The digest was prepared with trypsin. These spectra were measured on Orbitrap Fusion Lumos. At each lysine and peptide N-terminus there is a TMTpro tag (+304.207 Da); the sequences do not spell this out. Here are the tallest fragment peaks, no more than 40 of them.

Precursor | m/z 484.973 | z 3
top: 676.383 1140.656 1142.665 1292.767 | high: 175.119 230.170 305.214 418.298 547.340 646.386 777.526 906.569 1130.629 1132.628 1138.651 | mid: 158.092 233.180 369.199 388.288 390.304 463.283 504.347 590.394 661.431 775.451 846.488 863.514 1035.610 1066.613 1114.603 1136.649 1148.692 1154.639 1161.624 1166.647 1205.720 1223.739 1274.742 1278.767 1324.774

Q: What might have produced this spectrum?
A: LEEVAKR
Estimated confidence: 99%
Next best: nothing close

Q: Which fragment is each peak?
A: y1 +R (175.12), y4 +VAK (777.53), y5 +E (906.57), y6 +E (1035.61), b1 +L (418.30), b2 +E (547.34), b3 +E (676.38), b4 +V (775.45), b5 +A (846.49), y1-NH3 (158.09), y2-NH3 (590.39), y3-NH3 (661.43), a1 (390.30), cleaved tag (305.21)

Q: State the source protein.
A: Cytochrome b5 type B (Cyb5b, Q9CQX2), residues 25 to 31.

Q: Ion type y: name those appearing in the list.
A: y1, y4, y5 and y6.

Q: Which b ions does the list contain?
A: b1, b2, b3, b4 and b5.